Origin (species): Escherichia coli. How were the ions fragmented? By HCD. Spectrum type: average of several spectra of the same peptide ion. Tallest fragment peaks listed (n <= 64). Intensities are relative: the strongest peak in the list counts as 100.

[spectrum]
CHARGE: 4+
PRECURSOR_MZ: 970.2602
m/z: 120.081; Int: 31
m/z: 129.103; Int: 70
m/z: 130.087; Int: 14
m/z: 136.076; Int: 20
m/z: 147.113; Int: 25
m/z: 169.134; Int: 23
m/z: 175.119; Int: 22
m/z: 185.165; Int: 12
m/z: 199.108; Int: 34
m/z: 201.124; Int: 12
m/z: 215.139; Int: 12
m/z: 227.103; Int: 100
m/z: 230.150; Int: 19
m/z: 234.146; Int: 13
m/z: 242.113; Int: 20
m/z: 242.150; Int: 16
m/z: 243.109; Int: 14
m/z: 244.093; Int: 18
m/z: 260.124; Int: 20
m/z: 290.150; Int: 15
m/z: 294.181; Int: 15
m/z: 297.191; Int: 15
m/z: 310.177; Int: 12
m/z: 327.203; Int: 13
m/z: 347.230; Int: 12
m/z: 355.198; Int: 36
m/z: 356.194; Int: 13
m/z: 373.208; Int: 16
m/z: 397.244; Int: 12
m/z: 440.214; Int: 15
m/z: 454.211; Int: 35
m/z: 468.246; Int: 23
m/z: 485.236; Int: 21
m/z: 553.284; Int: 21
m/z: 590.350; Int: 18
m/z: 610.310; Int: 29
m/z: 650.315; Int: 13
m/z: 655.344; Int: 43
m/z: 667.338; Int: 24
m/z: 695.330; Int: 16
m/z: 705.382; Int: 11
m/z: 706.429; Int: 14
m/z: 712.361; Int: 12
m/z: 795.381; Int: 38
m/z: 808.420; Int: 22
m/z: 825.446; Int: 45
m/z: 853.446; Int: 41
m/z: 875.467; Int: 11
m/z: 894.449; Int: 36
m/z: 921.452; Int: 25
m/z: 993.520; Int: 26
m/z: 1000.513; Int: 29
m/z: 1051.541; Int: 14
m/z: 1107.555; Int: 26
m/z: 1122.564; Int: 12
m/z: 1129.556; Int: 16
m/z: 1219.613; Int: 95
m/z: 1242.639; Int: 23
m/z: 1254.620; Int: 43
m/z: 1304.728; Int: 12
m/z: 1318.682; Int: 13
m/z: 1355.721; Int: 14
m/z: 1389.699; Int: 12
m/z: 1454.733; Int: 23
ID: AGLNEINLPELQAGSSIM[Oxidation]PAKVNPVVPEVVNQVC[Carbamidomethyl]FK [probable]
Calculated monoisotopic mass: 3877.0118 Da
Intensity explained: 45%
Backbone bonds with an ion: 16 of 35
From protein: Aspartate ammonia-lyase (aspA, P0AC38)
Protein positions: 307-342
Taxon: Escherichia coli
Order taken from the database: A1-L3, I6-N7, P9-E10, L11-V25, N31-Q32
Peak assignments: immonium F = 120.081; y1-H2O+ = 129.103; y1-NH3+ = 130.087; y1+ = 147.113; b3+ = 242.150; y2+ = 294.181; internal-PAK = 297.191; b4+ = 356.194; y3+ = 454.211; internal-PELQ = 468.246; b5+ = 485.236; y4+ = 553.284; y10++ = 610.310; internal-PEVVNQ = 667.338; b7-NH3+ = 695.330; b7+ = 712.361; y6+ = 795.381; b8-NH3+ = 808.420; b8+ = 825.446; y7+ = 894.449; y8+ = 993.520; b10+ = 1051.541; y9+ = 1122.564; y10+ = 1219.613; y11+ = 1318.682